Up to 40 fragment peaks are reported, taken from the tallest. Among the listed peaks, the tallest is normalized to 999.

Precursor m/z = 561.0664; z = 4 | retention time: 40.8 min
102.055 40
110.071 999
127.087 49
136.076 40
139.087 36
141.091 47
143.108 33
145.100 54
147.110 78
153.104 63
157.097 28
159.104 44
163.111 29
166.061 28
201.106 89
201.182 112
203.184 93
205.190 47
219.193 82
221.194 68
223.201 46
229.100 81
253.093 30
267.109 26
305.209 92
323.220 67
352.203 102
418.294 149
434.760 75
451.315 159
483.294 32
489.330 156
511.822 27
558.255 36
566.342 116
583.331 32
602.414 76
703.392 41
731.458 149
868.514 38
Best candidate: (+304.21)-IALEHPMLTDLHDK(+304.21)
Match probability: 99%
Not ruled out: none found
Modifications: an iTRAQ 8-plex tag on the N-terminus and an iTRAQ 8-plex tag on K14
Formula: C86[13C]14H165N25[15N]2O28S
Share of listed intensity explained: 67%
Backbone bonds with an ion: 8 of 13
Residues whose order the peaks leave open: P6-L11
Fragment annotation: {"110.07": "Imm-H", "451.32": "y1", "489.33": "b2", "731.46": "b4", "418.29": "b1", "566.34": "y2", "352.20": "y3(2+)", "305.21": "cleaved tag", "201.11": "PM-28 internal", "229.10": "PM internal", "602.41": "b3", "434.76": "b5(2+)", "102.06": "Imm-E", "868.51": "b5", "558.26": "PMLTD internal", "253.09": "HD internal", "267.11": "EH internal"}

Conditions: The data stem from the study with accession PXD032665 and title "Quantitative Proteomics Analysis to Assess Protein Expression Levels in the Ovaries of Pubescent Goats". Derived from Capra hircus. Experimental condition: strain: Anhui white goat; material: ovary; itraq mix: prepubertal and pubertal ovaries. The proteins had been digested by trypsin. Measured on Q Exactive HF.